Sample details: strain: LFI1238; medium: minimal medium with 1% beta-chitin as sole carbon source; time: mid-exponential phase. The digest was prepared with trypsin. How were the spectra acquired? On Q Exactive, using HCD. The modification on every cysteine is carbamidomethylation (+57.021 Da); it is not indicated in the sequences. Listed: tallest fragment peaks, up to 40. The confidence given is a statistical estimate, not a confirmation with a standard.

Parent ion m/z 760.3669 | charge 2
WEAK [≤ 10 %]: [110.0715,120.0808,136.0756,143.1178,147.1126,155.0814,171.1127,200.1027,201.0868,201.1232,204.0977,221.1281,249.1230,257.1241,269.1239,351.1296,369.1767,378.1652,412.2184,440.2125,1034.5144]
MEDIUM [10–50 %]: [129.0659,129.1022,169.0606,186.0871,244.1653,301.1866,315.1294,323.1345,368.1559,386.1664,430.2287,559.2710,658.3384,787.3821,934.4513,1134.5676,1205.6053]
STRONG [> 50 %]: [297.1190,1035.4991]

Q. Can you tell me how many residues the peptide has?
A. Number of residues: 14.

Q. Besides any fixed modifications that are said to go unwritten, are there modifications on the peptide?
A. Yes. Modification(s): deamidation on Q11.

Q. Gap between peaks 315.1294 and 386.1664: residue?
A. Observed 71.0370, residue mass 71.0371, matched to alanine (A).

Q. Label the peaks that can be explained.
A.
b3-H2O	297.1190
y9	1035.4991
b4-H2O	368.1559
y3	301.1866
b3	315.1294
internal GQ	186.0871
b4	386.1664
y1-H2O	129.1022
y8	934.4513
b2-H2O	169.0606
y10	1134.5676
y4	430.2287
y6	658.3384
y7	787.3821
y5	559.2710
y11	1205.6053
y2	244.1653
internal GQA	257.1241
internal VT	201.1232
immonium F	120.0808
y4-H2O	412.2184
internal AV	171.1127
y1	147.1126
internal TF-CO	221.1281
internal TF	249.1230
internal TFE	378.1652
internal AV-CO	143.1178
internal QA	200.1027
internal GP	155.0814

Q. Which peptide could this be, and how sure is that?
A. EGQAVTFEVEQ(+0.98)GPK, probability 0.99